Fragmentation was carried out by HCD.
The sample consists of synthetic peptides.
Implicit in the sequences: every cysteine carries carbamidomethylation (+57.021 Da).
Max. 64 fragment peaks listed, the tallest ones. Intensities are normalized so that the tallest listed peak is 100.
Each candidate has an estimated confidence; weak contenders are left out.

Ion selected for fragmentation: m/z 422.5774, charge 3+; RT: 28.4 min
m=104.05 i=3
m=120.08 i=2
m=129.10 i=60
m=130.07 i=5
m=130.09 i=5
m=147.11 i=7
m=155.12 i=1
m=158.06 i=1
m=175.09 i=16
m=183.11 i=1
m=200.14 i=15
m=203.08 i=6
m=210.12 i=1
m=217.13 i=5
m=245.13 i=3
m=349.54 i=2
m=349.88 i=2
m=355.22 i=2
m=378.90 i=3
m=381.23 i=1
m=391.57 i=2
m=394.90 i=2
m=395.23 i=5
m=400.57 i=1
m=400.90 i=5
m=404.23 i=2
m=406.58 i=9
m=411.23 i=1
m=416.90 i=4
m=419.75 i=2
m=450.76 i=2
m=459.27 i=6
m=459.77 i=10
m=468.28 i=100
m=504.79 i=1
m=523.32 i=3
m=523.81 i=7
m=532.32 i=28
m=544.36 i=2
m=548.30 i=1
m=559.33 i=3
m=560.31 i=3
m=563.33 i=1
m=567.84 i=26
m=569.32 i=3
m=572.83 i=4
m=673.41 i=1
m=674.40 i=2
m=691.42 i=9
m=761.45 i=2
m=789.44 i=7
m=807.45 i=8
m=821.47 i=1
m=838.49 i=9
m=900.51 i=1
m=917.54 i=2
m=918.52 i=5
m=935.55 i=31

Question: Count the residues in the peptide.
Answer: 10 residues.

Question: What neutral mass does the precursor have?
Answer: 1264.710 Da; that is (m/z − 1.00728) times 3.

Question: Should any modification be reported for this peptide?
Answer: Nope.

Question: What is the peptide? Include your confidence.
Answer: MAKPFFRLQK (99%)

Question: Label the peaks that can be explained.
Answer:
468.28 y7++
129.10 y1-H2O
935.55 y7
532.32 y8++
567.84 y9++
175.09 a2
200.14 int AK
459.77 y7-NH3++
838.49 y6
691.42 y5
147.11 y1
789.44 int PFFRLQ
523.81 y8-NH3++
203.08 b2
217.13 int PF-CO
130.09 y1-NH3
918.52 y7-NH3
416.90 p-NH3+++
560.31 b9++
559.33 y9-NH3++
378.90 y9+++
104.05 imm M
245.13 int PF
355.22 y8+++
544.36 y4
419.75 y6++
674.40 y5-NH3
120.08 imm F
548.30 int PFFR
411.23 y6-NH3++
821.47 y6-NH3